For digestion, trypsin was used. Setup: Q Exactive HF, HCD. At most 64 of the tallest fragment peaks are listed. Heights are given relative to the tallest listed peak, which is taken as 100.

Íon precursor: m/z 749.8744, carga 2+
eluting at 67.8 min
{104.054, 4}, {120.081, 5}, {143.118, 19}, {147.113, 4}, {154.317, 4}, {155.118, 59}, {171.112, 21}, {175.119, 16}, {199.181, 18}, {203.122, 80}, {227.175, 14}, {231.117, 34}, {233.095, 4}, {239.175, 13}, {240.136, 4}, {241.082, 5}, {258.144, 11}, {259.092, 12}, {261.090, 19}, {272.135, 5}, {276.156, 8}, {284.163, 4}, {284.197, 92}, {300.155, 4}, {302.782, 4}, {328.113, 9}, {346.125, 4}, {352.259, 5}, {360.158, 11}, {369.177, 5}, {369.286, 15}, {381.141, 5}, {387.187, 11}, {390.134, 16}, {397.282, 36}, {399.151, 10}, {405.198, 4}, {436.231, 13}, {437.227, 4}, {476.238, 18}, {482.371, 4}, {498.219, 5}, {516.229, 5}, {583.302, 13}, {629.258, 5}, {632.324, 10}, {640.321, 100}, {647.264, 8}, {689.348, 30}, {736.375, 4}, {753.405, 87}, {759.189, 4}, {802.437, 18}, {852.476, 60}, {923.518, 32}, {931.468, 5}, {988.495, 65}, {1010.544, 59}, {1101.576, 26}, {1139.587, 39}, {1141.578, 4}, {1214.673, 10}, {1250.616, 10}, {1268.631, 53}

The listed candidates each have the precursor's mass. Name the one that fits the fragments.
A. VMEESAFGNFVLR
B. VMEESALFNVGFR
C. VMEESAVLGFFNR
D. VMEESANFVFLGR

Answer: C, VMEESAVLGFFNR. Matching b and y ions: 9 for A, 9 for B, 12 for C and 9 for D.

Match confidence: 0.99
Annotation:
104.054,imm(M)
120.081,imm(F)
175.119,y1+
203.122,a2+
231.117,b2+
233.095,internal ME-CO
240.136,internal SAV-H2O
241.082,internal EE-H2O
258.144,internal SAV
259.092,internal EE
261.090,internal ME
272.135,y2-NH3+
328.113,internal EES-H2O
346.125,internal EES
360.158,b3+
387.187,internal ESAV
390.134,internal MEE
436.231,y3+
583.302,y4+
629.258,b6-H2O+
640.321,y5+
736.375,y6-NH3+
753.405,y6+
852.476,y7+
923.518,y8+
1010.544,y9+
1139.587,y10+
1250.616,y11-H2O+
1268.631,y11+
Another precursor seems to contribute: GIILIGEIGGVAEEK, charge 2, m/z 749.43; its peaks: y1+ 147.113, b2+ 171.112, y2+ 276.156, b3+ 284.197, b4+ 397.282, y3+ 405.198, y4+ 476.238, y6+ 632.324, y7+ 689.348, y8+ 802.437, y10+ 988.495, y11+ 1101.576